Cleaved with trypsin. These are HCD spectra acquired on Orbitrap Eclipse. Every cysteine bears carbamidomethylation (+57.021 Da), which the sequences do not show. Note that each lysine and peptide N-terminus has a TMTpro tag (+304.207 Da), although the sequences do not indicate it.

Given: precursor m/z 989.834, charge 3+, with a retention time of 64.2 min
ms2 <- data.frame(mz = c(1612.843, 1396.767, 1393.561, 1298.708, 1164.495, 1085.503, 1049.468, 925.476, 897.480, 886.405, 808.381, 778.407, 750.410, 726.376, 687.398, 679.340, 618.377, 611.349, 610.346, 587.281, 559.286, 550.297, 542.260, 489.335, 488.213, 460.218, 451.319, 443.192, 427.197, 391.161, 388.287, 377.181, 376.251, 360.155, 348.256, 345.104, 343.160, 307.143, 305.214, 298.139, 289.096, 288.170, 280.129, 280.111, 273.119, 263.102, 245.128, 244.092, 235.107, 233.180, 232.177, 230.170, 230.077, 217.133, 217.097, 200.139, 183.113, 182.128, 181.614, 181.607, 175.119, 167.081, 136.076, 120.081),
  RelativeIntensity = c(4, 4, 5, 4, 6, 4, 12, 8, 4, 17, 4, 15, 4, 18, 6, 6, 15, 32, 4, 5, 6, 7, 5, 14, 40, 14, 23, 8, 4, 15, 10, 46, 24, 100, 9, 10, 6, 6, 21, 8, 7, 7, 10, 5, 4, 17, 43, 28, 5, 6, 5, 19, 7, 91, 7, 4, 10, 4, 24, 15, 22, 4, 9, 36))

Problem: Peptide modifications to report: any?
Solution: No modification to report.

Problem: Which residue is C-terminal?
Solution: Arginine, i.e. R.

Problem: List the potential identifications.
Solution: ALECFCQAASEVGKEEFLDR (prob. 99%)

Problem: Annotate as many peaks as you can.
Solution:
- 120.081: immonium F
- 376.251: b1+
- 175.119: y1+
- 305.214: intact tag
- 618.377: b3+
- 778.407: b4+
- 489.335: b2+
- 348.256: a1+
- 925.476: b5+
- 550.297: y4+
- 679.340: y5+
- 1612.843: y11+
- 750.410: a4+
- 1396.767: y9+
- 897.480: a5+
- 1085.503: b6+
- 808.381: y6+
- 273.119: y2-NH3+

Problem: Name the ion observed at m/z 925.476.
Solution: The ion b5+ accounts for m/z 925.476: the first 5 residues (ALECF), charge 1+.

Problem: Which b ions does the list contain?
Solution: b1, b2, b3, b4, b5 and b6.

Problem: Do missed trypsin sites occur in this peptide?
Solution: Yes, 1; the enzyme did not cut after K14.

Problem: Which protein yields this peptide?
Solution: Nuclear pore complex protein Nup160 (NUP160, Q12769), residues 926 to 945.